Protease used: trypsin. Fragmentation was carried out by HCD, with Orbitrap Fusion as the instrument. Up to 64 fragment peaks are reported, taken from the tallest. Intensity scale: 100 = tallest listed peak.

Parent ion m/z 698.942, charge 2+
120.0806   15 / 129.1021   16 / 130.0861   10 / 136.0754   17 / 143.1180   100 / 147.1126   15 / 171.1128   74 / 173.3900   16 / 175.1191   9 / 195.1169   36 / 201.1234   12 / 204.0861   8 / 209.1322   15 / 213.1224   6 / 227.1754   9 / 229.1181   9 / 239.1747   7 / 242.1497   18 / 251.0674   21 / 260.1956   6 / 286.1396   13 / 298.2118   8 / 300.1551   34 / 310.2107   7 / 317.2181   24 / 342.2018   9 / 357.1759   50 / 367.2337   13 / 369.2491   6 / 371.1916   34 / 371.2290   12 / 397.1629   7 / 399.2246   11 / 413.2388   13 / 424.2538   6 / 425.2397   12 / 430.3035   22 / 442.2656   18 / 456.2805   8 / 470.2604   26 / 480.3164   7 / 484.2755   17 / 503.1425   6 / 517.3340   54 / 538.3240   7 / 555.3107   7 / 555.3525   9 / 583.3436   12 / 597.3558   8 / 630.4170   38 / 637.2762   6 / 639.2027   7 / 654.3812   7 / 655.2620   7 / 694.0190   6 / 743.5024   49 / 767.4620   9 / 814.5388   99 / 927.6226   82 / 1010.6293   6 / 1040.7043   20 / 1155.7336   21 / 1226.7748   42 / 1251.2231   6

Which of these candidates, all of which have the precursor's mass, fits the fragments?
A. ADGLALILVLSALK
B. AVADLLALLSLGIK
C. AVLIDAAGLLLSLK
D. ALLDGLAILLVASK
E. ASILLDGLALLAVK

Choice B (AVADLLALLSLGIK). Matched b and y ions by option: 8 for A, 19 for B, 8 for C, 12 for D and 3 for E.

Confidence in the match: almost certain, 99%
Ion assignments:
129.10: y1-H2O
130.09: y1-NH3
143.12: a2
147.11: y1
171.11: b2
201.12: internal-LS
227.18: internal-LL
229.12: internal-DL
242.15: b3
260.20: y2
286.14: internal-VAD
298.21: internal-LLA
300.16: internal-ADL
317.22: y3
342.20: internal-DLL
357.18: b4
371.23: internal-LSLG
399.22: internal-VADL
413.24: internal-ADLL
430.30: y4
442.27: a5
470.26: b5
517.33: y5
555.35: a6
583.34: b6
630.42: y6
654.38: b7
743.50: y7
767.46: b8
814.54: y8
927.62: y9
1040.70: y10
1155.73: y11
1226.77: y12